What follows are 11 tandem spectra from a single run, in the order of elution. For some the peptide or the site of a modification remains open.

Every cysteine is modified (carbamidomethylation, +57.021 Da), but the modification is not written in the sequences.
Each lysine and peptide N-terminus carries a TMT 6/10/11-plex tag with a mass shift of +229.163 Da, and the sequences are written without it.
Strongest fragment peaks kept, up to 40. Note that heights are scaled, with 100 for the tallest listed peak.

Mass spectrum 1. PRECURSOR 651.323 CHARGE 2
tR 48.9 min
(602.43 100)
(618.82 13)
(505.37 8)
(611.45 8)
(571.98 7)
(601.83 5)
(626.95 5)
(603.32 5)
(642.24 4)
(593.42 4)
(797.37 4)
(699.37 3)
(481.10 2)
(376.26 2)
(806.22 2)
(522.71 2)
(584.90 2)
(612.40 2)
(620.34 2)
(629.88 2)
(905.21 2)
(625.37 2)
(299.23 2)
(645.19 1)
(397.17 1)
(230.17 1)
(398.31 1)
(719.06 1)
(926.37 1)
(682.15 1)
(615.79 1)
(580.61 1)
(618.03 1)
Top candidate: S(ph)VGEDEK (prob. 99%)
Monoisotopic mass: 1300.6318 Da
From protein: SH3 and multiple ankyrin repeat domains protein 3 (Shank3, Q4ACU6)
Residues: 781-787
Fragment annotation:
* 376.26 = y1
* 398.31 = b2-H3PO4
* 505.37 = y2
* 602.43 = p-H3PO4^2
* 642.24 = p-H2O^2
* 699.37 = b5-H3PO4
* 797.37 = b5
* 806.22 = y5

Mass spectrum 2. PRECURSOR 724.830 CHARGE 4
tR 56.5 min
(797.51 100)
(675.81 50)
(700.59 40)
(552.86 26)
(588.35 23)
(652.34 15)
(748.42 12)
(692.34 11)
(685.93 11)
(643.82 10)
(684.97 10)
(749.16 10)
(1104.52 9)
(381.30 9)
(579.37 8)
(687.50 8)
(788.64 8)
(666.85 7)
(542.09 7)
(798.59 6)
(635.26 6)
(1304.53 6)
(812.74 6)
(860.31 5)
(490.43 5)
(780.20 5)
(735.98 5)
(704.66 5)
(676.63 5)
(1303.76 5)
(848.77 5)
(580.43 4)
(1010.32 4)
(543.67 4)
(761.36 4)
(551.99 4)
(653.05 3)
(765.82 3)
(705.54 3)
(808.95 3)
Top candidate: DGGGENTDEAQPQPQSQS(ph)PSSNK (prob. 65%); or DGGGENTDEAQPQPQS(ph)QSPSSNK (prob. 25%)
The fragments leave the site open.
From protein: Serine/threonine-protein phosphatase 2A 56 kDa regulatory subunit (Ppp2r5d, Q7TNL5)
Residues: 28-50
Fragment annotation, assuming the first:
* 381.30 = y5^2
* 490.43 = y2
* 552.86 = b9^2
* 588.35 = b10^2
* 652.34 = b11^2
* 684.97 = y10^2
* 700.59 = p-H3PO4^4
* 748.42 = y12-H3PO4^2
* 749.16 = y11^2
* 761.36 = y5
* 797.51 = y12^2
* 812.74 = y13-H3PO4^2
* 860.31 = b7
* 1104.52 = b9
* 1303.76 = b11

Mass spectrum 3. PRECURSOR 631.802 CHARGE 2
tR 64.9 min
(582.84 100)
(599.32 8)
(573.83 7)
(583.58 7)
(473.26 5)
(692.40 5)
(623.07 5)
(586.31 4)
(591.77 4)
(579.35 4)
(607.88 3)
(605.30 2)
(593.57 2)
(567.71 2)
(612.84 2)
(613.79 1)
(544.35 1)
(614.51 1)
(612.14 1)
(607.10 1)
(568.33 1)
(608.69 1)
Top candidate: S(ph)SSLPSYGR (prob. 60%); or SSS(ph)LPSYGR (prob. 20%); or SS(ph)SLPSYGR (prob. 10%)
The fragments leave the site open.
From protein: Dematin (Dmtn, Q9WV69)
Residues: 287-295
Fragment annotation, assuming the first:
* 473.26 = b3-H3PO4
* 579.35 = y5
* 582.84 = p-H3PO4^2
* 586.31 = b4-H3PO4
* 692.40 = y6

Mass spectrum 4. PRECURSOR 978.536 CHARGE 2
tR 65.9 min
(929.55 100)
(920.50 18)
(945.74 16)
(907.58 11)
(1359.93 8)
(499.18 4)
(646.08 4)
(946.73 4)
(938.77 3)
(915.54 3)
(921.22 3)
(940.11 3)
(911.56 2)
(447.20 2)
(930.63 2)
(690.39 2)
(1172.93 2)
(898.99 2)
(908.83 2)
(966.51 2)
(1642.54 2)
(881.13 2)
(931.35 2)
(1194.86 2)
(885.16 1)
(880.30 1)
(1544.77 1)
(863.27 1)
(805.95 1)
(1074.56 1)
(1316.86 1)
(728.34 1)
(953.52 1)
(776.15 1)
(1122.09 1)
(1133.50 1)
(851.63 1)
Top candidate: VTS(ph)PEKAEEAK (prob. 90%); or VT(ph)SPEKAEEAK (prob. 5%)
The fragments leave the site open.
Monoisotopic mass: 1955.0585 Da
From protein: cAMP-regulated phosphoprotein 19 (Arpp19, P56212)
Residues: 21-31
Fragment annotation, assuming the first:
* 447.20 = y2
* 499.18 = b3-H3PO4
* 929.55 = p-H3PO4^2
* 1359.93 = y8

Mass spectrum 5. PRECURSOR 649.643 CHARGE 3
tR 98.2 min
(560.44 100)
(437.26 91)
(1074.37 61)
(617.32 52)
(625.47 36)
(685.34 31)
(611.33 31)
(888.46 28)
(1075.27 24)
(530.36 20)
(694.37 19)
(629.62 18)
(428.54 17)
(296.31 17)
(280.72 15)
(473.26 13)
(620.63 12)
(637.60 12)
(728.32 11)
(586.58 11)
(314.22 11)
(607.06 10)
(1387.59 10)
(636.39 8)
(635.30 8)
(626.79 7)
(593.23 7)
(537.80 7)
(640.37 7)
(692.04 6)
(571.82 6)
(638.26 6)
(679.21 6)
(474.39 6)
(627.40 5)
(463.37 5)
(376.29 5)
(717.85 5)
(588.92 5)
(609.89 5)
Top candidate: TS(ph)SSSEWPSEPSK (prob. 30%); or TSS(ph)SSEWPSEPSK (prob. 30%); or TSSS(ph)SEWPSEPSK (prob. 25%); or TSSSS(ph)EWPSEPSK (prob. 5%)
The fragments leave the site open.
From protein: Rho guanine nucleotide exchange factor TIAM2 (Tiam2, Q6ZPF3)
Residues: 1521-1533
Fragment annotation, assuming the first:
* 280.72 = y3^2
* 376.29 = y1
* 428.54 = y6-H2O^2
* 437.26 = y6^2
* 463.37 = y2
* 530.36 = y7^2
* 560.44 = y3
* 586.58 = b8^2 or y8-NH3^2
* 617.32 = p-H3PO4^3
* 629.62 = y9-H2O^2 or b9^2
* 638.26 = y9^2
* 685.34 = b10-H2O^2
* 888.46 = b6
* 1074.37 = b7
* 1075.27 = b7 isotope
* 1387.59 = b10

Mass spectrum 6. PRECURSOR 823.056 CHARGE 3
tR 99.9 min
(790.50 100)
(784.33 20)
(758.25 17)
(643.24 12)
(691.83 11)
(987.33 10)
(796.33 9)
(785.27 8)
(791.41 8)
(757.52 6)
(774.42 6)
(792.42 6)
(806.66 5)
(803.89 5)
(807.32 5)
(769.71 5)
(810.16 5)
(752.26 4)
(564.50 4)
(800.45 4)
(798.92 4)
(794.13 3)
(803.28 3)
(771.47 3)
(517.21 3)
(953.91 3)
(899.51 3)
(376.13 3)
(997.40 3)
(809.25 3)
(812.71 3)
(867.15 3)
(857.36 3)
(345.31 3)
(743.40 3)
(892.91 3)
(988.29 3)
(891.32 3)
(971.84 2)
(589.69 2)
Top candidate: DGDSGSLGS(ph)PSASRES(ph)LVK (prob. 50%); or DGDS(ph)GSLGSPSASRES(ph)LVK (prob. 20%); or DGDSGS(ph)LGSPSASRES(ph)LVK (prob. 10%)
The fragments leave the site open.
From protein: Sphingomyelin phosphodiesterase 3 (Smpd3, Q9JJY3)
Residues: 284-302
Fragment annotation, assuming the first:
* 345.31 = b1
* 376.13 = y1
* 517.21 = b3
* 643.24 = b5-H2O or y9^2
* 691.83 = y10^2
* 743.40 = b14-H3PO4^2
* 790.50 = p-H3PO4^3
* 803.89 = y12^2
* 891.32 = b16-H3PO4^2
* 987.33 = b9-H3PO4
* 988.29 = b9-H3PO4 isotope

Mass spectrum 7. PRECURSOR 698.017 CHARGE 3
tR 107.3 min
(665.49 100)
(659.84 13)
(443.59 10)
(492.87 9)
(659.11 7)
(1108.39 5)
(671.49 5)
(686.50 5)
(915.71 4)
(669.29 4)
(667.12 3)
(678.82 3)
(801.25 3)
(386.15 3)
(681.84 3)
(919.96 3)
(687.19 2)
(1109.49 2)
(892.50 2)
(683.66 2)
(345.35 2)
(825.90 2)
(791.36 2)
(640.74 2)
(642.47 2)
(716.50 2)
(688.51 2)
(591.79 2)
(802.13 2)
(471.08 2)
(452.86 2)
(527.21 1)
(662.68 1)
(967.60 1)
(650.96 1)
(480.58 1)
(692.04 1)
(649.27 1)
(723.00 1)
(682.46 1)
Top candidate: DKS(ph)DSETEGLVFAR (prob. 95%)
Monoisotopic mass: 2091.0291 Da
From protein: Erythrocyte membrane protein band 4.1 like 1 (Epb41l1, E9PV14)
Residues: 1323-1336
Fragment annotation:
* 345.35 = b1
* 386.15 = b3-H3PO4^2
* 443.59 = b4-H3PO4^2
* 492.87 = b4^2
* 665.49 = p-H3PO4^3
* 667.12 = b8-H3PO4^2
* 791.36 = y7
* 892.50 = y8
* 1108.39 = y10
* 1109.49 = y10 isotope

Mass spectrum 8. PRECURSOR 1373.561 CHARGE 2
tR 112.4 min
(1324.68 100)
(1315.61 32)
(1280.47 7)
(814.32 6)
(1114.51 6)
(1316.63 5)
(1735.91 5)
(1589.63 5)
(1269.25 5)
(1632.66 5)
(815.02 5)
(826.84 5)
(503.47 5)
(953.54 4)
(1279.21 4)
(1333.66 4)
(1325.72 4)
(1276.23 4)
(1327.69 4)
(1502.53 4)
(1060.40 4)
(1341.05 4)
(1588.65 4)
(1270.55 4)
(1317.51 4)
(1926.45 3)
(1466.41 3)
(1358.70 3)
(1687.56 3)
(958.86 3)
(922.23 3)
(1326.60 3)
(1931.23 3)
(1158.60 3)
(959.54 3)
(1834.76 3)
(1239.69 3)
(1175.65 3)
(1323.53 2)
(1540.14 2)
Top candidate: SADCS(ph)VQTDDEDNADWEQPVR (prob. 80%); or SADCSVQT(ph)DDEDNADWEQPVR (prob. 5%)
The fragments leave the site open.
From protein: Protein bassoon (Bsn, O88737)
Residues: 2615-2635
Fragment annotation, assuming the first:
* 503.47 = b3
* 814.32 = y6
* 958.86 = y16^2
* 959.54 = b7-H3PO4
* 1060.40 = b8-H3PO4
* 1114.51 = y9
* 1158.60 = b8
* 1175.65 = b9-H3PO4
* 1324.68 = p-H3PO4^2
* 1358.70 = y11
* 1588.65 = y13
* 1632.66 = b12
* 1834.76 = b15-H3PO4

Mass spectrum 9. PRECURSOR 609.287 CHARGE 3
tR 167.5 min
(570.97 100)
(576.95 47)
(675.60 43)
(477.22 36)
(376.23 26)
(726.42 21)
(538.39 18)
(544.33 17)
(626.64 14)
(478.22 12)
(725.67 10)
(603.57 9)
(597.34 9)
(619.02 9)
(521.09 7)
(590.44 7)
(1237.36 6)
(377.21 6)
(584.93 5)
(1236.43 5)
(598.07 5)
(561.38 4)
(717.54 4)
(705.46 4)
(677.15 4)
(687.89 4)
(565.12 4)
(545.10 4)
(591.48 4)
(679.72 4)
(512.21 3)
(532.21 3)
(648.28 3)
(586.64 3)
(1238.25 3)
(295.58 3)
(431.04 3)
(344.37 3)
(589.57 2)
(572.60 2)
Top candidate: SLMS(ph)S(ph)PEDLTK (prob. 70%); or S(ph)LMSS(ph)PEDLTK (prob. 25%)
The fragments leave the site open.
From protein: Microtubule-associated protein 1B (Map1b, P14873)
Residues: 825-835
Fragment annotation, assuming the first:
* 376.23 = y1
* 377.21 = y1 isotope
* 477.22 = y2
* 478.22 = y2 isotope
* 512.21 = b7-H3PO4^2
* 544.33 = b3-NH3
* 561.38 = b3
* 576.95 = p-H3PO4^3
* 590.44 = y3
* 603.57 = p-H2O^3
* 619.02 = b8^2
* 626.64 = b9-H3PO4^2
* 675.60 = b9^2
* 705.46 = y4
* 725.67 = b10^2
* 1236.43 = b8

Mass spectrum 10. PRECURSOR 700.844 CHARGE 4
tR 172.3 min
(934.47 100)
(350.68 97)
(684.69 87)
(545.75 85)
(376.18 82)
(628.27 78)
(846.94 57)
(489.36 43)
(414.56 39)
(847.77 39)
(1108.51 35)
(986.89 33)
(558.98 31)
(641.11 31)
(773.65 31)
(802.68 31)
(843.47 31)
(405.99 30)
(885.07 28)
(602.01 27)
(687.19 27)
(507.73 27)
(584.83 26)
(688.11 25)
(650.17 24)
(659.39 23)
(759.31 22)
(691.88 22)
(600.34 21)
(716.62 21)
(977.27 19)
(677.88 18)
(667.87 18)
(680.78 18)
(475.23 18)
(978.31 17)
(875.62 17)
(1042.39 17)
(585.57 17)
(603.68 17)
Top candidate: Y(ph)SSCSTIFLDDSTVSQPNLK (prob. 80%); or YSS(ph)CSTIFLDDSTVSQPNLK (prob. 5%); or YS(ph)SCSTIFLDDSTVSQPNLK (prob. 5%)
The fragments leave the site open.
From protein: Cyclin-Y (Ccny, Q8BGU5)
Residues: 98-117
Fragment annotation, assuming the first:
* 376.18 = y1
* 489.36 = y2
* 507.73 = y7^2
* 602.01 = y9^2
* 659.39 = y10^2
* 773.65 = y12^2
* 843.47 = b12^2
* 846.94 = y13^2
* 885.07 = b13-H2O^2
* 934.47 = b14-H2O^2
* 977.27 = b6-H2O
* 986.89 = b15^2
* 1108.51 = b7

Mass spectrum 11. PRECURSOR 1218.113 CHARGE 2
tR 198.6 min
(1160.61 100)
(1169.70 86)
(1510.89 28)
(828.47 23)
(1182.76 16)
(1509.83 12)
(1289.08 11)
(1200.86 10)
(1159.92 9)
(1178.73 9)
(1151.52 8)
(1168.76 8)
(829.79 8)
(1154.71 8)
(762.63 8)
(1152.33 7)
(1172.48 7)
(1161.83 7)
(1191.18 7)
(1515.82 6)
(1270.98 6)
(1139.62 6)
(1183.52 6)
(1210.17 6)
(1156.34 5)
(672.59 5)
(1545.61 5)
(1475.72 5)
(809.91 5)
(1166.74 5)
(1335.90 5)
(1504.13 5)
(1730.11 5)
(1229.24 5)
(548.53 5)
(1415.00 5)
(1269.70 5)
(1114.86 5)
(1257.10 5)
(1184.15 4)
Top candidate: LISESS(ph)PMNEFETLTAK (prob. 75%); or LISES(ph)SPMNEFETLTAK (prob. 10%)
The fragments leave the site open.
From protein: Kinesin-like protein KIF21A (Kif21a, Q9QXL2)
Residues: 253-269
Fragment annotation, assuming the first:
* 548.53 = y3
* 672.59 = b4
* 762.63 = y5
* 828.47 = b6-H3PO4
* 1154.71 = b8
* 1509.83 = y11

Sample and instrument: Source species: Mus musculus. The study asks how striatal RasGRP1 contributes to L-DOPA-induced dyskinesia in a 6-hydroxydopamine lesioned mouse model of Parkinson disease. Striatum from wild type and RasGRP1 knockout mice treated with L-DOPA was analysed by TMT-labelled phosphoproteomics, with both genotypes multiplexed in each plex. The sample: material: striatum; treatment: L-DOPA; extract: phosphopeptide enrichment (Fe-NTA). Proteins were cut into peptides with trypsin. Tandem mass spectra were obtained on Orbitrap Fusion by means of CID fragmentation. Fragment masses are of low resolution, good to about 0.5 m/z.